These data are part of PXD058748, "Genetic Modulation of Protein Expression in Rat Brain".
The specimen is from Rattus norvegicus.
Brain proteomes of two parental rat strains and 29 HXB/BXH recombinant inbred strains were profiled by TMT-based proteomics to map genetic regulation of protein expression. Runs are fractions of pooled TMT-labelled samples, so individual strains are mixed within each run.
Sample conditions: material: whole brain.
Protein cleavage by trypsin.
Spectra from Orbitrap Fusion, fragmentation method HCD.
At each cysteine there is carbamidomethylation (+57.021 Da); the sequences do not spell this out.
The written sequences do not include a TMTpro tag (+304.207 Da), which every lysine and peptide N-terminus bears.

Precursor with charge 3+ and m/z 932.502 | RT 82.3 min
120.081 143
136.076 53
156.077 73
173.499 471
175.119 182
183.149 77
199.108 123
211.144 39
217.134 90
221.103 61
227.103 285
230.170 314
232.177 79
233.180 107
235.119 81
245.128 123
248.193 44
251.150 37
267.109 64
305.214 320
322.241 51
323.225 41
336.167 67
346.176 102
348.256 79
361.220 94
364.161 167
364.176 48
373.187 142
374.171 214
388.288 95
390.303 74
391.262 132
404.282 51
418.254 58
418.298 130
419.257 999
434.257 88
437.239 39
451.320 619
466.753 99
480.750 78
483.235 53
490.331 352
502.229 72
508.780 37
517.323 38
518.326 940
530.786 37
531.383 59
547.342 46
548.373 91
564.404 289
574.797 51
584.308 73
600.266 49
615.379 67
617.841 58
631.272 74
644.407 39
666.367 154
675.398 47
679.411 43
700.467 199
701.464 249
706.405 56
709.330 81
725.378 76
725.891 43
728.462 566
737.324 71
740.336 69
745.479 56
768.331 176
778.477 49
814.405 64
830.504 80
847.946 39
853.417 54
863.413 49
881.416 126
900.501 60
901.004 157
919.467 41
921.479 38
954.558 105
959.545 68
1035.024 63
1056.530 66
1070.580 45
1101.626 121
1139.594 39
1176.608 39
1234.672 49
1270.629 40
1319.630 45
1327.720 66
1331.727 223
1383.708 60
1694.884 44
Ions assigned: 451.320 is y1 +K | 564.404 is y2 +L | 701.464 is y3 +H | 830.504 is y4 +E | 959.545 is y5 +E | 1234.672 is y7 +FQ | 617.841 is y7^2+ | 1331.727 is y8 +P | 666.367 is y8^2+ | 1694.884 is y11 +PEH | 847.946 is y11^2+ | 921.479 is y12^2+ +F | 1139.594 is y16^2+ | 419.257 is b1 +N | 518.326 is b2 +V | 615.379 is b3 +P | 728.462 is b4 +L | 954.558 is b6 +PE | 1101.626 is b7 +F | 1327.720 is b9 +PE | 1070.580 is y6-17 | 725.891 is y9-18^2+ | 391.262 is a1 | 490.331 is a2 | 700.467 is a4 | 183.149 is internal PL-28 | 199.108 is internal PE-28 | 211.144 is internal PL | 217.134 is internal FP-28 | 227.103 is internal PE | 235.119 is internal HP | 245.128 is internal FP | 251.150 is internal HL | 267.109 is internal EH | 364.161 is internal PEH | 373.187 is internal PFQ | 374.171 is internal PEF | 437.239 is internal PLPE | 502.229 is internal PFQE | 584.308 is internal PLPEF | 600.266 is internal PEFPE | 631.272 is internal PFQEE | 737.324 is internal PEFPEH | 768.331 is internal PFQEEH | 120.081 is imm(F) | 305.214 is whole tag
Likeliest peptide: NVPLPEFPEHPFQEEHLK (99%)
Modifications: only the fixed ones; Formula: C118[13C]14H197N27[15N]4O35; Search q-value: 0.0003; Protein: Insulin-degrading enzyme (Ide, P35559); Location: 282-299; Organism: Rattus norvegicus; Neutral mass: 2794.484 Da